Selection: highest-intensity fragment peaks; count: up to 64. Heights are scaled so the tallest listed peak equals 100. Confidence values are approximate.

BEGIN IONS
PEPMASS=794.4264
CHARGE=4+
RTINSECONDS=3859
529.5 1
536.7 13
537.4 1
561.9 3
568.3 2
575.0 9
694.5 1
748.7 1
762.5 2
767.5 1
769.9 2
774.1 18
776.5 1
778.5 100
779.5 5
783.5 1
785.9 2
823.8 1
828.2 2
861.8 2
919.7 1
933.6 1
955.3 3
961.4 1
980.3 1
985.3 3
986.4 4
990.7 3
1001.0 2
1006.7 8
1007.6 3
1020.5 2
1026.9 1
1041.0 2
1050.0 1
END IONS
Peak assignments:
561.9 y(5)^2+
955.3 y(10)^2+
990.7 y(11)^2+ +A
1041.0 y(12)^2+ +T
Candidates, best first:
* [TMT6plex]-LGEM[Oxidation]W[Trp->Kynurenin]NNTAADDK[TMT6plex]QPYEK[TMT6plex]K[TMT6plex]	85%
* other	15%
Chemical formula: C128[13C]16H228N30[15N]4O43S | Calculated mass: 3173.6838 Da | Matched intensity: 6% | Bonds covered: 4 of 18 | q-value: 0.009 | Protein: High mobility group protein B1 (HMGB1, P09429) | Protein positions: 129-147 | Observed mass: 3173.676 Da | Stretches of unproven order: L1-N7, A10-Q14, P15-K19

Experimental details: This one is from Homo sapiens. The peptides come from proteins digested with trypsin. Run on Orbitrap Fusion Lumos, fragmented with CID. Low-resolution MS/MS; allow 0.5 m/z on fragment masses.